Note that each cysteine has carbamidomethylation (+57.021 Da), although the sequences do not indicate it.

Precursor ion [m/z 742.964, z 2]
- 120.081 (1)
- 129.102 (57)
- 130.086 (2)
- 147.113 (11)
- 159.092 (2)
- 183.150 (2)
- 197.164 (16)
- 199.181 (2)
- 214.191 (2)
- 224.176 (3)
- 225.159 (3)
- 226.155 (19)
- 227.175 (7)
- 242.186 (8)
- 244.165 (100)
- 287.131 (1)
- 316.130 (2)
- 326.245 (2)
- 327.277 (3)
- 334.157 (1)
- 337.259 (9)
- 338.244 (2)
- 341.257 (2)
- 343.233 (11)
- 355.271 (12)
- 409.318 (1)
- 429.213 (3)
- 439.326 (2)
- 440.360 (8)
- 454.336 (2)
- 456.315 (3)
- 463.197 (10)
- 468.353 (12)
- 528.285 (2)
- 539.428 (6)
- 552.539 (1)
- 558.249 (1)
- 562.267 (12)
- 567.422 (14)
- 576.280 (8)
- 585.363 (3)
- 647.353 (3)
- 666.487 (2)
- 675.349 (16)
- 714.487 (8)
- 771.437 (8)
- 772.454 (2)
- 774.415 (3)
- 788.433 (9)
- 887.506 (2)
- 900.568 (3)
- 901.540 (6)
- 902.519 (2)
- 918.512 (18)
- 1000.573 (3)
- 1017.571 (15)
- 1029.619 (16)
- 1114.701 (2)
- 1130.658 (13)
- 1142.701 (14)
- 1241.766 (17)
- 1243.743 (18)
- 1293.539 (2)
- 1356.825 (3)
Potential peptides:
* KLLLVFWEIVPK (prob. 0.99)
PTMs: none
Intensity explained: 86%
Bonds covered: 11 of 11
Labelled peaks: 120.081 -> F immonium, 129.102 -> y1-H2O+, 130.086 -> y1-NH3+, 147.113 -> y1+, 159.092 -> W immonium, 199.181 -> internal LL-CO, 214.191 -> a2+, 224.176 -> b2-H2O+, 225.159 -> b2-NH3+, 226.155 -> y2-H2O+, 227.175 -> internal LL, 242.186 -> b2+, 244.165 -> y2+, 316.130 -> internal WE, 326.245 -> internal LLV, 327.277 -> a3+, 334.157 -> internal FW, 337.259 -> b3-H2O+, 338.244 -> b3-NH3+, 343.233 -> y3+, 355.271 -> b3+, 429.213 -> internal WEI, 439.326 -> internal LLLV, 440.360 -> a4+, 456.315 -> y4+, 463.197 -> internal FWE, 468.353 -> b4+, 528.285 -> internal WEIV, 539.428 -> a5+, 562.267 -> internal VFWE, 567.422 -> b5+, 576.280 -> internal FWEI, 585.363 -> y5+, 714.487 -> b6+, 771.437 -> y6+, 900.568 -> b7+, 918.512 -> y7+, 1017.571 -> y8+, 1029.619 -> b8+, 1114.701 -> a9+, 1130.658 -> y9+, 1142.701 -> b9+, 1241.766 -> b10+, 1243.743 -> y10+, 1356.825 -> y11+

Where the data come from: The sample was obtained from Homo sapiens. The protease here was trypsin. Fragmentation by HCD.